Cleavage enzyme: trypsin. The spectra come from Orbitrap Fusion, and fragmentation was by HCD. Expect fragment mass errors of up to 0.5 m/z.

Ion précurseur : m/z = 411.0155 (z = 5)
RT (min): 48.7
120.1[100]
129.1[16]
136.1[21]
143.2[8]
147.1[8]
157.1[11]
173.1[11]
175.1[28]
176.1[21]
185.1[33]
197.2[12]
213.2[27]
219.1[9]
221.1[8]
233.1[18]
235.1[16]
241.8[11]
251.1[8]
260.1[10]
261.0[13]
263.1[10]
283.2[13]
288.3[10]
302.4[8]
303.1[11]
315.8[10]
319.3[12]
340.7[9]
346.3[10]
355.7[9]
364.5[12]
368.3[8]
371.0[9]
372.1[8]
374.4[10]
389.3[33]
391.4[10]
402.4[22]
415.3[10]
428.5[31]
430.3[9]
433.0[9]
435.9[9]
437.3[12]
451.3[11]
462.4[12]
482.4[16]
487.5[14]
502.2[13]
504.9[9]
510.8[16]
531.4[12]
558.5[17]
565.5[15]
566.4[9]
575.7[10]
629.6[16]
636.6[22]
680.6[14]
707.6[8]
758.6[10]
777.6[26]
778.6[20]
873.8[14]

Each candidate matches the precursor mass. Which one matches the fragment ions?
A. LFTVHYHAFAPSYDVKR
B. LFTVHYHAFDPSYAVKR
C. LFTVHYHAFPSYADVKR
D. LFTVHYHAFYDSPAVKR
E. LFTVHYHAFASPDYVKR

E, i.e. LFTVHYHAFASPDYVKR. A count of matched b and y ions gives 11 for A, 9 for B, 9 for C, 6 for D and 14 for E.

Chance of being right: 99%
Labelled peaks: y1 = 175.1, y3 = 402.4, y4 = 565.5, y5 = 680.6, y6 = 777.6, y6^2 = 389.3, immonium F = 120.1, immonium Y = 136.1